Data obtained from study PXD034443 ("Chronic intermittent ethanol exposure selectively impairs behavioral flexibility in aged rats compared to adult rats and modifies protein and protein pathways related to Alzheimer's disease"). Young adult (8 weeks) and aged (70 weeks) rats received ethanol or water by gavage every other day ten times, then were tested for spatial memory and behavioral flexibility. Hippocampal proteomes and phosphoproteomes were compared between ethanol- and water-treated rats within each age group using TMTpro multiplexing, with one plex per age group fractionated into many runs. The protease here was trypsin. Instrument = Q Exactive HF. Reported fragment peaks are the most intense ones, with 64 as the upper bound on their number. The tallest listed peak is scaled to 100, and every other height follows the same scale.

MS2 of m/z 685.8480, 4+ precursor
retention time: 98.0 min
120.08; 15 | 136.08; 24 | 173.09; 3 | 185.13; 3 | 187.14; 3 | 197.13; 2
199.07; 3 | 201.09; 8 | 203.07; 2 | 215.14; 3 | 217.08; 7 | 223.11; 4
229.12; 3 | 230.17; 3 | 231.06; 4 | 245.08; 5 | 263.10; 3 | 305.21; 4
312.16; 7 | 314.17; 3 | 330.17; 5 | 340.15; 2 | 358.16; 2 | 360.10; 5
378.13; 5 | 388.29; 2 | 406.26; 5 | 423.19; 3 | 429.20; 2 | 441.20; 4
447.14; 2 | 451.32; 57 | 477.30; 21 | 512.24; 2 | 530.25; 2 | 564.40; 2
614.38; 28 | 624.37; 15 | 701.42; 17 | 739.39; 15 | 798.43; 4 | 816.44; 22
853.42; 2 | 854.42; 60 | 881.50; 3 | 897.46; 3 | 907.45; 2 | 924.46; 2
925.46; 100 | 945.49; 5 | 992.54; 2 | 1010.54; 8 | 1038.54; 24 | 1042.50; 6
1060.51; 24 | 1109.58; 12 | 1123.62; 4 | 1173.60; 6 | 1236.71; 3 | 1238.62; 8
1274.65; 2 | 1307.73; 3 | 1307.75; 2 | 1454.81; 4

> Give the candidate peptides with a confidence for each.
1) (+304.21)-TAFDDAIAELDTLN(+0.98)EDSYK(+304.21) (confidence 99%)

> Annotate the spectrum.
b6 (925.46), b5 (854.42), y1 (451.32), y2 (614.38), y6 (1060.51), b7 (1038.54), imm Y (136.08), y4 (816.44), b2 (477.30), y3 (701.42), b3 (624.37), b4 (739.39), imm F (120.08), b8 (1109.58), internal AE (201.09), b9 (1238.62), internal DT (217.08), internal LDT-H2O (312.16), y6-H2O (1042.50), y7 (1173.60), internal LDT (330.17), internal N(+0.98)E (245.08), b1 (406.26), internal N(+0.98)ED (360.10), internal FDD (378.13), y5 (945.49), internal DD (231.06), y4-H2O (798.43), whole tag (305.21), a6 (897.46), internal DT-H2O (199.07), internal IAE (314.17), internal LD (229.12), internal TL (215.14), internal TL-CO (187.14), internal FD (263.10), internal AE-CO (173.09), internal AI (185.13), internal ELD (358.16), internal AELD (429.20), internal ELD-H2O (340.15), internal TL-H2O (197.13), internal DS (203.07), b6-H2O (907.45), internal N(+0.98)EDS (447.14), y8 (1274.65)

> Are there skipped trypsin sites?
The peptide contains none.

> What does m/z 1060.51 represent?
m/z 1060.51 is identified as y6, representing the last 6 residues (NEDSYK), charge 1+.

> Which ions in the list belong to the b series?
b1, b2, b3, b4, b5, b6, b7, b8 and b9.